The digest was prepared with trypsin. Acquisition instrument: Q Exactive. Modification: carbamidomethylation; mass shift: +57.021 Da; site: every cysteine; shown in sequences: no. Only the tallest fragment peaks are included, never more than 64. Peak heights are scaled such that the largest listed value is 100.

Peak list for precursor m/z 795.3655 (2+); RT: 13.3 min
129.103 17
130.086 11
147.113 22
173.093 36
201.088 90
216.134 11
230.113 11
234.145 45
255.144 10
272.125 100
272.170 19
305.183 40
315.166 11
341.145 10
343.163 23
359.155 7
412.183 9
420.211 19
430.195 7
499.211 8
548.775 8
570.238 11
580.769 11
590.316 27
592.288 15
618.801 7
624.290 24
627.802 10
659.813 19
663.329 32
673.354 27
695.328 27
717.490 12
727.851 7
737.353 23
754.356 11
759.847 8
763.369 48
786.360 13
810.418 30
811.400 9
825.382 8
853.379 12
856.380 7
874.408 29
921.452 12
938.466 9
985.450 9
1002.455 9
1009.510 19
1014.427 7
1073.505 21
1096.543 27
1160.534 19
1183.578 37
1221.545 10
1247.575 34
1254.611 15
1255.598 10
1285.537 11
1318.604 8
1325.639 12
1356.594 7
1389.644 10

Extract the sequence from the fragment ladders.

For the precursor at m/z 795.3655 in charge state 2+, the neutral mass is 1588.716 Da.

y fragments, read from the C-terminus, starting with one water and one proton (19.018):
y1 147.113: +128.095 = K
y2 234.145: +87.032 = S
y3 305.183: +71.038 = A
y4 420.211: +115.028 = D
y6 590.316: +170.105 = possibly A + V, or G + L/I
y7 737.353: +147.037 = M(+15.99)
y8 874.408: +137.055 = H
y10 1073.505: +199.097 = possibly A + Q
y11 1160.534: +87.029 = S
y12 1247.575: +87.041 = S
y13 1318.604: +71.029 = A
y14 1389.644: +71.040 = A
MH+ - last y ion: 200.08 = possibly A + E

With a proton (1.007) as the starting point, the b ladder from the N-terminus reads:
b2 201.088: +200.081 = possibly A + E
b3 272.125: +71.037 = A
b4 343.163: +71.038 = A
b5 430.195: +87.032 = S
b(n) 853.379: +423.184 = residues left unassigned
b(n) 1285.537: +432.158 = residues left unassigned
b(n) 1356.594: +71.057 = A
Last b ion to MH+ minus water: 215.12 = possibly K + S

Putting the steps together: <200.081>AASS<199.097>HM[Oxidation]<170.105>DASK. This is not a full sequence.

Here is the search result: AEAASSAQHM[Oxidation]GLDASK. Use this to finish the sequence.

200.081 Da is AE, whose residues add up to 200.080.
199.097 Da is AQ, whose residues add up to 199.096.
170.105 Da is GL, whose residues add up to 170.106.
The whole peptide comes to 1588.715 Da, against 1588.716 measured.

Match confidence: 0.99
Peak annotations: 129.103 y1-H2O+ | 130.086 y1-NH3+ | 147.113 y1+ | 173.093 a2+ | 201.088 b2+ | 216.134 y2-H2O+ | 230.113 int AAS | 234.145 y2+ | 272.125 b3+ | 305.183 y3+ | 315.166 a4+ | 343.163 b4+ | 359.155 int EAAS | 412.183 b5-H2O+ | 420.211 y4+ | 430.195 b5+ | 499.211 b6-H2O+ | 548.775 y11-CH4SO++ | 580.769 y11++ | 590.316 y6+ | 592.288 y12-CH4SO++ | 624.290 y12++ | 659.813 y13++ | 663.329 y14-CH4SO++ | 673.354 y7-CH4SO+ | 695.328 y14++ | 727.851 y15-CH4SO++ | 737.353 y7+ | 759.847 y15++ | 763.369 parent-CH4SO++ | 786.360 parent-H2O++ | 810.418 y8-CH4SO+ | 825.382 a9+ | 853.379 b9+ | 874.408 y8+ | 938.466 y9-CH4SO+ | 985.450 y9-NH3+ | 1009.510 y10-CH4SO+ | 1073.505 y10+ | 1096.543 y11-CH4SO+ | 1160.534 y11+ | 1183.578 y12-CH4SO+ | 1221.545 b13-CH4SO+ | 1247.575 y12+ | 1254.611 y13-CH4SO+ | 1285.537 b13+ | 1318.604 y13+ | 1325.639 y14-CH4SO+ | 1356.594 b14+ | 1389.644 y14+